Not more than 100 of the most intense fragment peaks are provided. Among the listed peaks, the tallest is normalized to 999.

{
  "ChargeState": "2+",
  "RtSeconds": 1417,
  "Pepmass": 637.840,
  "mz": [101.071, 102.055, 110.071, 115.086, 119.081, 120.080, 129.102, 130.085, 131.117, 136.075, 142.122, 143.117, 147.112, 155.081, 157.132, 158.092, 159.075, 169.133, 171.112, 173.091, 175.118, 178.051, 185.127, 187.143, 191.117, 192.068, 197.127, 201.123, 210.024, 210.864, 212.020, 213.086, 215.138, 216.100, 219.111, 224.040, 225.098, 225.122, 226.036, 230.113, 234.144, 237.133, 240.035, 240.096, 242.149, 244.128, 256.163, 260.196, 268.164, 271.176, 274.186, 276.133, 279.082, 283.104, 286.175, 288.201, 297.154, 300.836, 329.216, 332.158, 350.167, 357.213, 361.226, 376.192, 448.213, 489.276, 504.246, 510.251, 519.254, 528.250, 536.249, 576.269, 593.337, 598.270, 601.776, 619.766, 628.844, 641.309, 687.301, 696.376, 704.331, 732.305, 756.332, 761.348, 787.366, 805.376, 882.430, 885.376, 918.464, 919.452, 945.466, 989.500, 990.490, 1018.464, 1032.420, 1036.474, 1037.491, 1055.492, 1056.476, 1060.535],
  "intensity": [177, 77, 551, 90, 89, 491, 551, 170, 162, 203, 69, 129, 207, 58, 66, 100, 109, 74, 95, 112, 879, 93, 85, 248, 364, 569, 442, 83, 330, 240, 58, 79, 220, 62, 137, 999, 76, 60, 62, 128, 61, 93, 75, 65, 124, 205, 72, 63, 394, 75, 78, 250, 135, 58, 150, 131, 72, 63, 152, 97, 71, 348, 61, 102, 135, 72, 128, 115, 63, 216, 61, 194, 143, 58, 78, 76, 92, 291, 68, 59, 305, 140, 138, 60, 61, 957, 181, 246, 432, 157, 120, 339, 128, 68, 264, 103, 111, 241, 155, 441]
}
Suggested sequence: LTAAITQQSADR
Reliability: very strong
Next best: n/a
Modifications: none
Formula: C52H91N17O20
Theoretical neutral mass: 1273.6626 Da
Matched intensity: 35%
Cleavages seen: 8 of 11
Neutral mass: 1273.665 Da
Matched peaks: 101.071 Imm-Q; 158.092 y(1)-NH3; 175.118 y(1); 187.143 a(2); 197.127 b(2)-H2O; 215.138 b(2); 244.128 int. TAA; 256.163 int. AAI; 268.164 b(3)-H2O; 286.175 b(3); 329.216 a(4); 357.213 b(4); 448.213 y(4); 576.269 y(5); 687.301 y(6)-NH3; 704.331 y(6); 787.366 y(7)-H2O; 805.376 y(7); 918.464 y(8); 989.500 y(9); 1060.535 y(10)

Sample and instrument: Proteins were proteolysed with trypsin. The instrument was Q Exactive HF.